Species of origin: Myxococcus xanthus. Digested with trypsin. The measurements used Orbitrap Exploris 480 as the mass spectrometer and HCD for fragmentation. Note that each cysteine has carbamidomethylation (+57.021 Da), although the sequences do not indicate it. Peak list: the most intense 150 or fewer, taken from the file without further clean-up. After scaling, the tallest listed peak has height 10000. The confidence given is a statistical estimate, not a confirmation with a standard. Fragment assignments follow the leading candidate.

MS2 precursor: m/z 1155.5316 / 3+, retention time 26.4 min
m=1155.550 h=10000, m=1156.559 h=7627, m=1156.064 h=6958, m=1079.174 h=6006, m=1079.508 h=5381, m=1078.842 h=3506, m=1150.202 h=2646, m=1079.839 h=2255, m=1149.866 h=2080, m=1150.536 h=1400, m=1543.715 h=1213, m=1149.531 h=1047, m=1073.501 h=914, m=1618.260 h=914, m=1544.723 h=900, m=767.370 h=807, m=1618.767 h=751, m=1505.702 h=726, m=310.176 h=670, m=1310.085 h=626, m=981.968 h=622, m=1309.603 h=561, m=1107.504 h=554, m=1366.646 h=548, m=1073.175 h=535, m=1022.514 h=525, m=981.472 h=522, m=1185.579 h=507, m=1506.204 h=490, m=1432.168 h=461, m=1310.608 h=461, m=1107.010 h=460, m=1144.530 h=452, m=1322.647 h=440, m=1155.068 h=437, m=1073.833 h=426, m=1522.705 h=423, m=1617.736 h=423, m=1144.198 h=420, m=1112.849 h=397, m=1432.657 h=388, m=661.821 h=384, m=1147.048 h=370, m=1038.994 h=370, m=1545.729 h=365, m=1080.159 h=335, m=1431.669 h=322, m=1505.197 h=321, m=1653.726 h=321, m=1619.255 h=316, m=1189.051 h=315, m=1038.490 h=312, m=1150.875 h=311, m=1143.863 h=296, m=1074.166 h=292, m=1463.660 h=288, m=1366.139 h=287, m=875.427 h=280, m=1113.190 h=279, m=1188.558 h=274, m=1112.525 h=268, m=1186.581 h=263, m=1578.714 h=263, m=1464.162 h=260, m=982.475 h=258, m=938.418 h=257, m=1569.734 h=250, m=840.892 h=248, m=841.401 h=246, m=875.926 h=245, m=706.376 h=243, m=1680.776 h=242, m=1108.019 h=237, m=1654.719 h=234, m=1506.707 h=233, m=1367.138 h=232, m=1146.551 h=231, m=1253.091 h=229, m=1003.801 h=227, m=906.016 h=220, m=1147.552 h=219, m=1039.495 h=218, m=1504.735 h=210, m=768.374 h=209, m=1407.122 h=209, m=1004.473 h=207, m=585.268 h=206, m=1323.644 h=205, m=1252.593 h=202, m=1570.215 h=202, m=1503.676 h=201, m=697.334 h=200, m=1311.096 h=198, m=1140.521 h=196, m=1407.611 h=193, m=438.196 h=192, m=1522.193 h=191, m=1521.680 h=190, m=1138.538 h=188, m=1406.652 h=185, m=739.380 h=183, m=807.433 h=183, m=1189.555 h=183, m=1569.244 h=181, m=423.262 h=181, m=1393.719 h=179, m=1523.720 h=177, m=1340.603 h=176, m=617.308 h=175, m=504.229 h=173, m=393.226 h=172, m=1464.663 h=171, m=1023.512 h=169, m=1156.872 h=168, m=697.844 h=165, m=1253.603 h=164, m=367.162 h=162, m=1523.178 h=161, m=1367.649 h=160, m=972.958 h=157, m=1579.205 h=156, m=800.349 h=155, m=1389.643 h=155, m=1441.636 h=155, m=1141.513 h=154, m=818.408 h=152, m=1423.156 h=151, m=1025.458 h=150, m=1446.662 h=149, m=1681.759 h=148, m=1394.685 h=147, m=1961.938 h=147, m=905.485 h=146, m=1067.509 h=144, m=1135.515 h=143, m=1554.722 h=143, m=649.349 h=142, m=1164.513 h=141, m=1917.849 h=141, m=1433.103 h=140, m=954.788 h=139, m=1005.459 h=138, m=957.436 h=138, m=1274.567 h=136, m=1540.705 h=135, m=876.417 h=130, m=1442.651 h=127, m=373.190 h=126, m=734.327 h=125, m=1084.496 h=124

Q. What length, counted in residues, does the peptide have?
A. The peptide is 30 residues long.

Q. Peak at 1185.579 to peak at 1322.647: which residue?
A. The residue mass of histidine (H) is 137.059, which matches the gap of 137.068.

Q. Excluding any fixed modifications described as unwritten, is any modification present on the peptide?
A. No modifications to list.

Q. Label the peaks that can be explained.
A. 310.18 -> y2, 423.26 -> y3, 649.35 -> y5, 706.38 -> y6, 807.43 -> y7, 1022.51 -> y9, 1185.58 -> y10, 1322.65 -> y11, 661.82 -> y11 2+, 697.33 -> y12 2+, 1522.71 -> y13, 818.41 -> y14 2+, 875.43 -> y15 2+, 1961.94 -> y17, 981.47 -> y17 2+, 1038.49 -> y18 2+, 1107.01 -> y19 2+, 1188.56 -> y20 2+, 1252.59 -> y21 2+, 1309.60 -> y22 2+, 1366.14 -> y23 2+, 1431.67 -> y24 2+, 1505.20 -> y25 2+, 1540.71 -> y26 2+, 1569.24 -> y27 2+, 1617.74 -> y28 2+, 1078.84 -> y28 3+, 1112.53 -> y29 3+, 734.33 -> b7, 1389.64 -> b12, 1503.68 -> b13, 1140.52 -> b20 2+, 1521.68 -> b27 2+, 1504.74 -> y13-H2O, 1505.70 -> y13-NH3, 972.96 -> y17-NH3 2+, 1423.16 -> y24-NH3 2+, 367.16 -> b4-H2O, 438.20 -> b5-H2O, 585.27 -> b6-H2O, 1149.53 -> precursor-H2O 3+, 373.19 -> internal PGAF, 504.23 -> internal PGAFM, 875.93 -> y15 2+ 13C, 981.97 -> y17 2+ 13C, 982.48 -> y17 2+ 13C2, 1023.51 -> y9 13C, 1038.99 -> y18 2+ 13C, 1039.50 -> y18 2+ 13C2, 1079.17 -> y28 3+ 13C, 1079.51 -> y28 3+ 13C2, 1079.84 -> y28 3+ 13C3, 1107.50 -> y19 2+ 13C, 1149.87 -> precursor-H2O 3+ 13C, 1150.20 -> precursor-H2O 3+ 13C2, 1150.54 -> precursor-H2O 3+ 13C3, 1186.58 -> y10 13C, 1189.05 -> y20 2+ 13C, 1189.56 -> y20 2+ 13C2, 1253.09 -> y21 2+ 13C, 1253.60 -> y21 2+ 13C2, 1323.64 -> y11 13C, 1366.65 -> y23 2+ 13C, 1367.14 -> y23 2+ 13C2, 1367.65 -> y23 2+ 13C3, 1432.17 -> y24 2+ 13C, 1432.66 -> y24 2+ 13C2, 1506.71 -> y13-NH3 13C, 1522.19 -> b27 2+ 13C, 1523.72 -> y13 13C, 1569.73 -> y27 2+ 13C

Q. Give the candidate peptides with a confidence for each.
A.
1. ETPGAFMLNQYHNPDNIEAHYNTTGPEIYK, almost certain, 99%
Further peaks fit a co-eluting peptide: TSGAEAIHPGYGFLSENADFAR, charge 2, m/z 1155.54; its peaks: 393.23 -> y3, 767.37 -> b8, 1446.66 -> y13, 1543.72 -> y14, 1680.78 -> y15